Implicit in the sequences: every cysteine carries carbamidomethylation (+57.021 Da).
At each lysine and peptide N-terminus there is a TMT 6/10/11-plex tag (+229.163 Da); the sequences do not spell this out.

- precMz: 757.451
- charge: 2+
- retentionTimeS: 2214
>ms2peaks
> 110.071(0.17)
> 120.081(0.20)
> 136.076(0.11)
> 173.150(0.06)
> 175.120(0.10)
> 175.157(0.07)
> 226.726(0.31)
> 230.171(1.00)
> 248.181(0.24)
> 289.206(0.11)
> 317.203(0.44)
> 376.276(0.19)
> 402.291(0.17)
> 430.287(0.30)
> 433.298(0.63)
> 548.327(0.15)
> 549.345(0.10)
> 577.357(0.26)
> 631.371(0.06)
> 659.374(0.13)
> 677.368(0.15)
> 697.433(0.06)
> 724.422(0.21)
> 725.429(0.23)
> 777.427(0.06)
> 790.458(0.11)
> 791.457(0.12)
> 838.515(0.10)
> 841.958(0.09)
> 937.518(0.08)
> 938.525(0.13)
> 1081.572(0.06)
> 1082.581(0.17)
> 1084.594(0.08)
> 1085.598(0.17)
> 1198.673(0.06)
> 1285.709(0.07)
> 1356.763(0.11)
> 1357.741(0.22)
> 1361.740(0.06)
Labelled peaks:
F immonium 120.081
cleaved tag 230.171
a1 289.206
b1 317.203
y1 376.276
a2 402.291
b2 430.287
y2 433.298
y3 548.327
b3 577.357
y4 677.368
b4 724.422
y5 790.458
y6 937.518
b7 1081.572
y7 1084.594
Proposed sequence: SIFFIEDGK
Confidence: 99%
Not ruled out: none
Mods: only the fixed ones; Molecular formula: C66[13C]8H114N12[15N]2O19; Theoretical neutral mass: 1512.8594 Da; Explained intensity: 58%; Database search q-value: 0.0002; Precursor neutral mass: 1512.887 Da; Residues whose order the peaks leave open: none

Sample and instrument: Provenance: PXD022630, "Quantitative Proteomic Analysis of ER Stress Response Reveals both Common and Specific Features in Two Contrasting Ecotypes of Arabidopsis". In terms of species, the sample is from Arabidopsis thaliana. Recorded for this sample: material: whole seedlings. The protease here was trypsin. Fragmentation by HCD; spectra measured on Q Exactive.